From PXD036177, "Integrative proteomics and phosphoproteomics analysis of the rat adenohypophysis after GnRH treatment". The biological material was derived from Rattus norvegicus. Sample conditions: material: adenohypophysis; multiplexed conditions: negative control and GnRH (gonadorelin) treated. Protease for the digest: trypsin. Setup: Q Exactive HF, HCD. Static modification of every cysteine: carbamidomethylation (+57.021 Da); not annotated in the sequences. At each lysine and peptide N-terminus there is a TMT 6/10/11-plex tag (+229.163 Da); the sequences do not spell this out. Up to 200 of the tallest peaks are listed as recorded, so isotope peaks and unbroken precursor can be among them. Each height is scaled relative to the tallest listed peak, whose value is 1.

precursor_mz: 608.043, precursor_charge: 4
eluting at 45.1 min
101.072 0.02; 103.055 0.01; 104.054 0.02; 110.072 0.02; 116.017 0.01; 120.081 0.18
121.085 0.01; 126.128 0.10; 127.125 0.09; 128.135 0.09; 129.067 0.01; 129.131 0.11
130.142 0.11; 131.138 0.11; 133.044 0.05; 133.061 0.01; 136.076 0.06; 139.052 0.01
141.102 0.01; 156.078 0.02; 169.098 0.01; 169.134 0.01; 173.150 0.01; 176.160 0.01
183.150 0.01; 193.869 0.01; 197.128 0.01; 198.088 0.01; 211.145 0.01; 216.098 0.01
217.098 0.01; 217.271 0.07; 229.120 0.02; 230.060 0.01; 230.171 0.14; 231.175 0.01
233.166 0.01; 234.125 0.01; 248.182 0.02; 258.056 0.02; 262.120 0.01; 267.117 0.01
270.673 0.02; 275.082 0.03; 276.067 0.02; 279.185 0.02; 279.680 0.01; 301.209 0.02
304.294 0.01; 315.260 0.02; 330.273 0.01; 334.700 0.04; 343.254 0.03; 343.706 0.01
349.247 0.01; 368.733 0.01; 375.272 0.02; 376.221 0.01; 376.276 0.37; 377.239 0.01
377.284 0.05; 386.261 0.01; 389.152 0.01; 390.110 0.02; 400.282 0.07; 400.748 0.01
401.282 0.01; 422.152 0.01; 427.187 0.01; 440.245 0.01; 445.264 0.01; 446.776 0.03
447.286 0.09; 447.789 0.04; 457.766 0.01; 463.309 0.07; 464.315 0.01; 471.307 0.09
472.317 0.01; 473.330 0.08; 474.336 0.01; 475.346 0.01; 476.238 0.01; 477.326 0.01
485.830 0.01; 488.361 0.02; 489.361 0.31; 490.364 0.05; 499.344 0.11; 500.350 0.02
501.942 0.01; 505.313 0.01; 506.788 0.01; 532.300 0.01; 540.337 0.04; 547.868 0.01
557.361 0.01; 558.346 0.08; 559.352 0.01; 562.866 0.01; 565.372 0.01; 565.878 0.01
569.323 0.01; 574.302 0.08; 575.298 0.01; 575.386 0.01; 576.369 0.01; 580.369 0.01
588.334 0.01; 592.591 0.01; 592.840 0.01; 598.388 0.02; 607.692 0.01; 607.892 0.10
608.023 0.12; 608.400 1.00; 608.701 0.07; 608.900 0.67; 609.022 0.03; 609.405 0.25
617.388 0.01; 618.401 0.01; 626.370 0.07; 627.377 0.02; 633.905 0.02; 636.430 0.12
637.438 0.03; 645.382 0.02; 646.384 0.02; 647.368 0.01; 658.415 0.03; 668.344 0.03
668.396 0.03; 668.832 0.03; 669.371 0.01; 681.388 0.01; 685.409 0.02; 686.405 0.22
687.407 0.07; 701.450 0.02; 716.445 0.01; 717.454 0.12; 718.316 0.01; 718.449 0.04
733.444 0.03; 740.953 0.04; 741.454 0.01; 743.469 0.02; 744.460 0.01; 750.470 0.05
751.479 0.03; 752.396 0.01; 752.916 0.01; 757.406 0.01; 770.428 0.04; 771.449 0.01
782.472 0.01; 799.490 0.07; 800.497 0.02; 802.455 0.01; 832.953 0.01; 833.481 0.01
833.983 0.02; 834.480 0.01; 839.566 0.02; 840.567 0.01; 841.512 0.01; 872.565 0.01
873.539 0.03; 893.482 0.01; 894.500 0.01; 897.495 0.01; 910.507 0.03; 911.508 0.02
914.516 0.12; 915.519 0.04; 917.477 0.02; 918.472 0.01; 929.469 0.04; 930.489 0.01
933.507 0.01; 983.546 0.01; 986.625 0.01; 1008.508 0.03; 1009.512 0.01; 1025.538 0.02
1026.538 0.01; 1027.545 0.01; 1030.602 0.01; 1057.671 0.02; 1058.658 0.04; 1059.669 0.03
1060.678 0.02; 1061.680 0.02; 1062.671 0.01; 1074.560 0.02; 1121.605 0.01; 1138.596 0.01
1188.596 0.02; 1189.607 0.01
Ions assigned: 376.276 (y1) | 463.309 (y2) | 626.370 (y3) | 757.406 (y4) | 1138.596 (y7) | 445.264 (b2) | 574.302 (b3) | 770.428 (b5) | 917.477 (b6) | 104.054 (imm. M) | 120.081 (imm. F) | 136.076 (imm. Y) | 230.171 (whole tag) | 126.128 (reporter ion) | 127.125 (reporter ion) | 128.135 (reporter ion) | 129.131 (reporter ion) | 130.142 (reporter ion) | 131.138 (reporter ion) | 121.085 (imm. F 13C) | 231.175 (whole tag 13C) | 464.315 (y2 13C) | 627.377 (y3 13C)
Candidate peptides: {"NTEPVM(ox)DSDGSFFMYSK": "75%", "NTEPVMDSDGSFFM(ox)YSK": "15%"}
The site of the modification is ambiguous.
Measured neutral mass: 2428.143 Da
Probable second peptide in the scan: AVASQLDCNFLK, 3+, precursor 608.68. Ions: 489.361 (y2) | 558.346 (b4) | 636.430 (y3) | 686.405 (b5) | 750.470 (y4) | 799.490 (b6) | 910.507 (y5) | 914.516 (b7) | 1188.596 (b9)